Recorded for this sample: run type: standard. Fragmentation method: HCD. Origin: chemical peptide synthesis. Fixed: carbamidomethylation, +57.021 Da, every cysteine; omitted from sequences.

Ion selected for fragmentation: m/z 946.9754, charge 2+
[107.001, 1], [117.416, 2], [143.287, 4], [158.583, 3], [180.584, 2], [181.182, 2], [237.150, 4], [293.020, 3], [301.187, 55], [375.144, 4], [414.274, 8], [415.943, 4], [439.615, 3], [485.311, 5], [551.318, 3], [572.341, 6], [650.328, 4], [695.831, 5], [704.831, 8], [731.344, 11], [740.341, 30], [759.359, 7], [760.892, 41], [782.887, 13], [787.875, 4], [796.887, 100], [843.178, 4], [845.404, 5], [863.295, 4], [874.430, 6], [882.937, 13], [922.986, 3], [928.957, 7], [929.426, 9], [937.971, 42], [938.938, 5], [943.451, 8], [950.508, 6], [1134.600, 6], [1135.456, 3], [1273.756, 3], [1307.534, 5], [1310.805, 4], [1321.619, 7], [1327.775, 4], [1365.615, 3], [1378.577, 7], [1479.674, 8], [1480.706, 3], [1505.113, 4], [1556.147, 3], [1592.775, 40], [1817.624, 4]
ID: GVTDTREPSPGSHSALPGK (prob. 90%)
Mods: none; Elemental formula: C79H129N25O29; Matched intensity: 73%; Cleavages seen: 8 of 18; Residues whose order the peaks leave open: G1-D4, T5-E7, P8-S9, P10-H13, G18-K19
Ions assigned: 301.187 y3, 414.274 y4, 485.311 y5, 572.341 y6, 950.508 y10, 1134.600 y12, 760.892 y15^2, 759.359 b7, 943.451 b9, 1321.619 b13, 704.831 b14^2, 1479.674 b15, 740.341 b15^2, 1592.775 b16, 796.887 b16^2, 845.404 b17^2, 695.831 b14-H2O^2, 731.344 b15-H2O^2, 787.875 b16-H2O^2, 937.971 p-H2O^2